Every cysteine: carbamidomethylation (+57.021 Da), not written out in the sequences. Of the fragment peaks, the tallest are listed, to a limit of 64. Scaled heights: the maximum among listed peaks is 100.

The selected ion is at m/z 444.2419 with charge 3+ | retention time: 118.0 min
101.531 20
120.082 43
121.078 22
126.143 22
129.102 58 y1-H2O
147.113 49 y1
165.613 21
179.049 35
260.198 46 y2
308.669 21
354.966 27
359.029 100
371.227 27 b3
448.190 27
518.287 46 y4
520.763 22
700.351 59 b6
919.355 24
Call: KELVDDIEELK (confidence 99%)
Chemical formula: C58H99N13O22 | Mass error: +0.8 ppm | Intensity explained: 43% | Cleavages seen: 5 of 10 | Taxon: Physcomitrium patens | Order not shown by the fragments: K1-L3, V4-D6

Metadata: Origin (species): Physcomitrium patens. Proteins were subjected to digestion with trypsin. Spectra were acquired by HCD fragmentation; the instrument was Q Exactive.